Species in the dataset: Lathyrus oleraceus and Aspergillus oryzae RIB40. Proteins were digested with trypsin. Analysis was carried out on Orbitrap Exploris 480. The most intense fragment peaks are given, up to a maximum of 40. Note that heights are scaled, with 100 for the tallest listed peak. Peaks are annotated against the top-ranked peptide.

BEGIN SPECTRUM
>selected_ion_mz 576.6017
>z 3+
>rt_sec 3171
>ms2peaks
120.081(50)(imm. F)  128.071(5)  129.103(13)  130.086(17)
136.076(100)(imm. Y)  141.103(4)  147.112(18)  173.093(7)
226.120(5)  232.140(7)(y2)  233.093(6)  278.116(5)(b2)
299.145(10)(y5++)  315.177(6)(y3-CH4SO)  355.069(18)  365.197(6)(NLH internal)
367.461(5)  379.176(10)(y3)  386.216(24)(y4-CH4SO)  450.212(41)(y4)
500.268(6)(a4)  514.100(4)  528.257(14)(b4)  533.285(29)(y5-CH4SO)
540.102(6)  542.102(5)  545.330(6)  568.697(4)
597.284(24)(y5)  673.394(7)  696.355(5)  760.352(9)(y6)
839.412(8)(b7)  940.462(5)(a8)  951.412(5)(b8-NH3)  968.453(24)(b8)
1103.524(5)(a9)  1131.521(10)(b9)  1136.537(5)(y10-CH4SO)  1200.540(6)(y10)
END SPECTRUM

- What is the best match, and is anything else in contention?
  1. YNLHPVDEYFAM(+15.99)GR (prob. 0.99)